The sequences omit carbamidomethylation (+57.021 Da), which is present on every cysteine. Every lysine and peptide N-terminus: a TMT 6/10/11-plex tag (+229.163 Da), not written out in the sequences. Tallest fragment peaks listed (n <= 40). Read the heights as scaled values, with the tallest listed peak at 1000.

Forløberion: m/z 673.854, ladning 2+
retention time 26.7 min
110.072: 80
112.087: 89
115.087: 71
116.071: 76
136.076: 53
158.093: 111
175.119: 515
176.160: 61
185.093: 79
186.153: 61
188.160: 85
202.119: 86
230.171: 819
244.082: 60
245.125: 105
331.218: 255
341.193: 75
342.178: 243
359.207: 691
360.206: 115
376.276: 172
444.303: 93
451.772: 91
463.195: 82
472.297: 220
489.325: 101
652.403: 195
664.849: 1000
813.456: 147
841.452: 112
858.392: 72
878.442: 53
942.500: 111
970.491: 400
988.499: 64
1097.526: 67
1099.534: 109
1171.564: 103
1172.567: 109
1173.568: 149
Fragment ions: no ion series assigned
Top candidate: none found
Observed mass: 1345.693 Da

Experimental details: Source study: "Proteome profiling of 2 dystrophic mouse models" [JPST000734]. Organism: Mus musculus. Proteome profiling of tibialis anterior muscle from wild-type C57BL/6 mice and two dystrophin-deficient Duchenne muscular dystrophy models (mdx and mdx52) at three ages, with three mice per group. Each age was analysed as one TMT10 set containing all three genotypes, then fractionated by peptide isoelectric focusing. Recorded for this sample: strain: C57BL/6 background; material: tibialis anterior muscle; health: mixed: healthy and Duchenne muscular dystrophy models; time: 80 weeks of age; multiplexed genotypes: wild type, mdx, mdx52 (3 mice each); fraction: IEF fraction 44. Cleavage enzyme: trypsin. Instrument: Q Exactive, HCD.